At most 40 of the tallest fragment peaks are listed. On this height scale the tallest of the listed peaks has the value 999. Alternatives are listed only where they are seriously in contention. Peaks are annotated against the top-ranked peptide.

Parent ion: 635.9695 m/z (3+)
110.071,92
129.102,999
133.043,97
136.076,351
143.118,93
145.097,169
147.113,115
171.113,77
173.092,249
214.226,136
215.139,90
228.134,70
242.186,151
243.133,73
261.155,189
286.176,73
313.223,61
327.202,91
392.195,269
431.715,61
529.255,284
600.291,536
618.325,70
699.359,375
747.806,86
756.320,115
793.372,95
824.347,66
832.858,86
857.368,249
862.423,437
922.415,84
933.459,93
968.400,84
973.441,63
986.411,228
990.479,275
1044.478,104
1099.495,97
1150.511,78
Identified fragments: 147.113 is y1, 261.155 is y3, 392.195 is y4, 529.255 is y5, 600.291 is y6, 699.359 is y7, 862.423 is y8, 431.715 is y8(2+), 933.459 is y9, 990.479 is y10, 973.441 is b9, 1044.478 is b10, 129.102 is y1-H2O, 143.118 is VA-CO internal, 171.113 is VA internal, 110.071 is imm H, 136.076 is imm Y
Leading candidate: LRDFAEN(-nh3)SGAYVAHMGGK (prob. 0.65)

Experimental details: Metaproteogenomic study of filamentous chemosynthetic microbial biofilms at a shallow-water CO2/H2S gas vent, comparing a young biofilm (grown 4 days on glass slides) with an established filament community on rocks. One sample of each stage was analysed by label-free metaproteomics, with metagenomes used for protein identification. Sample details: organism: microbial mat metagenome (Epsilon- and Gammaproteobacteria); material: filamentous microbial biofilm; setting: shallow-water marine gas vent, about 3 m depth; extract: total protein, Laemmli buffer and urea, in-gel trypsin digest; method: label-free nanoLC-MS/MS, C18, Q Exactive HF, data-dependent acquisition. Digestion was done with trypsin.